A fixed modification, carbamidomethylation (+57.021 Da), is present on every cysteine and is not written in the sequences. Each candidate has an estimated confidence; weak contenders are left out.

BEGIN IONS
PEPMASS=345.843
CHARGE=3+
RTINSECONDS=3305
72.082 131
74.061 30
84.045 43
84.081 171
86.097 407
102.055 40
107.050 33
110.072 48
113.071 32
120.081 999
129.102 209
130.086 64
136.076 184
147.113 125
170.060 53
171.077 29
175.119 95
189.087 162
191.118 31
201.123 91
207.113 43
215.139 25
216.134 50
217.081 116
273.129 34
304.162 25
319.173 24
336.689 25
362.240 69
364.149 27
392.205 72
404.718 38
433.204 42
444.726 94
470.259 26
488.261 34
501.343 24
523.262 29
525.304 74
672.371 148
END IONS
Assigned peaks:
m/z 120.081: Imm-F
m/z 129.102: y1-H2O
m/z 136.076: Imm-Y
m/z 84.081: Imm-K-NH3
m/z 189.087: internal-SE-CO
m/z 672.371: y5
m/z 147.113: y1
m/z 217.081: internal-SE
m/z 444.726: y7²⁺
m/z 525.304: y4
m/z 392.205: y6-H2O²⁺
m/z 362.240: y3
m/z 130.086: y1-NH3
m/z 216.134: internal-SK
m/z 207.113: a2
m/z 84.045: Imm-E-H2O
m/z 102.055: Imm-E
m/z 74.061: y1²⁺
m/z 364.149: b3
m/z 336.689: y5²⁺
Hits:
* FSEFYSKK, 0.99
Calculated mass: 1034.5073 Da | Share of listed intensity explained: 69% | Organism: Homo sapiens | Neutral mass: 1034.507 Da

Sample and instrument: This sample is of Homo sapiens origin. Method used for fragmentation: HCD.